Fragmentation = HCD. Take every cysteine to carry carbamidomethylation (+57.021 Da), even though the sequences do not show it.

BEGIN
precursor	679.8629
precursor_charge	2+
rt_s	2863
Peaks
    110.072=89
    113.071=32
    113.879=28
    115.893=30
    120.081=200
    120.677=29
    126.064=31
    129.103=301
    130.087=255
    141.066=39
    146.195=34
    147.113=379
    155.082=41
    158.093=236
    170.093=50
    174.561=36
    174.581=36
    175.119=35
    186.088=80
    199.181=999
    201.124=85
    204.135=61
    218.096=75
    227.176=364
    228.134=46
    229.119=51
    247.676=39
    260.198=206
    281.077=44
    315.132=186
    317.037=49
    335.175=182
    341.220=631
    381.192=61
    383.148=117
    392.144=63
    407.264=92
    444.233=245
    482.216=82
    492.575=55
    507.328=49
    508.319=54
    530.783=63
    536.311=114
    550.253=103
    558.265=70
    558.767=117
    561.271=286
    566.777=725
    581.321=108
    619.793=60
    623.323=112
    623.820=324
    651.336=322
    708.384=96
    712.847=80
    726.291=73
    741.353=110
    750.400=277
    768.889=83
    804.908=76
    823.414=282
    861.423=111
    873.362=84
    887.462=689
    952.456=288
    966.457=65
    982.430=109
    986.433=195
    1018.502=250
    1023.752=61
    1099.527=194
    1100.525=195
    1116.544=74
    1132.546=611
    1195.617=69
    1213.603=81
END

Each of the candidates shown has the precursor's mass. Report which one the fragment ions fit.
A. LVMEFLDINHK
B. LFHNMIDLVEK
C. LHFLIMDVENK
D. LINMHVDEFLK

D.

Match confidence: high
Labelled peaks: immonium H at 110.072, immonium F at 120.081, y1-H2O at 129.103, y1-NH3 at 130.087, y1 at 147.113, a2 at 199.181, b2 at 227.176, int(IN) at 228.134, y2 at 260.198, b3 at 341.220, int(NMH) at 383.148, int(DEF) at 392.144, y3 at 407.264, y7++ at 444.233, int(NMHV) at 482.216, y4 at 536.311, y9-NH3++ at 558.265, y9++ at 566.777, y10++ at 623.323, y5 at 651.336, b6 at 708.384, y6 at 750.400, b7 at 823.414, y7 at 887.462, b8 at 952.456, y8 at 1018.502, b9 at 1099.527, b9 iso1 at 1100.525, y9 at 1132.546